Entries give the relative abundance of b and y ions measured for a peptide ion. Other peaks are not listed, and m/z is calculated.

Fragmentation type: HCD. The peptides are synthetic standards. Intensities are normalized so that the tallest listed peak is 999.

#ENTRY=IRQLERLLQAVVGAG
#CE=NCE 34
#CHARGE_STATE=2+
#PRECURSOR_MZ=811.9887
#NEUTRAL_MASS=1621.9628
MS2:
147.076 : 152 y2, 204.098 : 329 y3, 270.192 : 316 b2, 303.166 : 316 y4, 511.827 : 202 b8++
575.856 : 493 b9++, 611.375 : 873 b10++, 640.378 : 341 b5, 660.909 : 999 b11++, 710.443 : 923 b12++
738.954 : 506 b13++, 755.447 : 253 y14++, 774.473 : 506 b14++, 983.600 : 367 y10, 1353.785 : 569 y13
END

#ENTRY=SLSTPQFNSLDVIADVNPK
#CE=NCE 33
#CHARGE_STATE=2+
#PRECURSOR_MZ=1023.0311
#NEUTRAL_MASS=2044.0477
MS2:
147.113 : 70 y1, 201.123 : 460 b2, 244.166 : 569 y2, 288.155 : 130 b3, 358.208 : 380 y3
389.203 : 50 b4, 457.277 : 390 y4, 486.256 : 10 b5, 572.304 : 240 y5, 614.314 : 20 b6
643.341 : 440 y6, 756.425 : 380 y7, 761.383 : 20 b7, 780.407 : 60 y14++, 828.933 : 999 y15++
855.493 : 290 y8, 879.457 : 90 y16++, 970.520 : 470 y9, 1083.604 : 250 y10, 1170.636 : 360 y11
1284.679 : 450 y12, 1431.748 : 480 y13, 1559.806 : 50 y14, 1656.859 : 270 y15
END

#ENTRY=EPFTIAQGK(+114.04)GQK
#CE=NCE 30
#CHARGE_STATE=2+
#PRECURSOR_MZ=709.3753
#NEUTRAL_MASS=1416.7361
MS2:
147.113 : 80 y1, 227.103 : 30 b2, 332.193 : 120 y3, 475.219 : 40 b4, 574.331 : 70 y4
588.303 : 30 b5, 596.328 : 20 y10++, 631.352 : 340 y5, 644.854 : 60 y11++, 759.411 : 220 y6
830.448 : 999 y7, 943.532 : 300 y8, 1044.580 : 220 y9, 1191.648 : 90 y10
END